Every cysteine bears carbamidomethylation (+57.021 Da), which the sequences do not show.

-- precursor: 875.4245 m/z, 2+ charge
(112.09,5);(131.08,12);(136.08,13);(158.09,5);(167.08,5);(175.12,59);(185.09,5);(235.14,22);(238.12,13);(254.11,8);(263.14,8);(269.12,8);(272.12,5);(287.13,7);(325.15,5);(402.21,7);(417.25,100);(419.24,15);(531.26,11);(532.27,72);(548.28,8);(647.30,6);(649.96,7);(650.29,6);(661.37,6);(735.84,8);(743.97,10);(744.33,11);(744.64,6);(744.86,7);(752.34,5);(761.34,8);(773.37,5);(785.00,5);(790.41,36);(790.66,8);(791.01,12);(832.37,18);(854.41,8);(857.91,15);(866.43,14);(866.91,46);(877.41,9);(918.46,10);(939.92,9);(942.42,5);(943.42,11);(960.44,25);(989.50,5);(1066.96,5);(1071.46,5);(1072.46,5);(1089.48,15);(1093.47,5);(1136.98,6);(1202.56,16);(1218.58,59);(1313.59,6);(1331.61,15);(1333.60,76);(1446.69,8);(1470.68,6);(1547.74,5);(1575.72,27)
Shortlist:
1. YVRELEQANDDLER (confidence 0.99)
PTMs: none | Elemental formula: C73H116N22O28 | Monoisotopic mass: 1748.8329 Da | Error: +0.9 ppm | Bonds covered: 12 of 13 | Protein's organism: Homo sapiens | Neutral mass: 1748.834 Da
Assigned peaks:
417.25 y3
1333.60 b11
532.27 y4
175.12 y1
1218.58 b10
866.91 precursor-NH3 2+
790.41 b6
1575.72 b13
960.44 y8
235.14 a2
832.37 y7
1202.56 y10
1089.48 y9
1331.61 y11
419.24 b3
136.08 imm(Y)
943.42 y8-NH3
531.26 b4-NH3
918.46 b7
1446.69 b12
263.14 b2
735.84 y12-NH3 2+
761.34 y6
548.28 b4
287.13 y2-NH3
402.21 b3-NH3
661.37 b5
1470.68 y12-NH3
1313.59 y11-H2O
647.30 y5
1547.74 a13
1072.46 y9-NH3
1071.46 y9-H2O
989.50 b8
112.09 imm(R-NH3)
158.09 y1-NH3
942.42 y8-H2O

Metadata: Sample from Homo sapiens. Digestion of the proteins employed trypsin. The spectra were recorded with HCD fragmentation.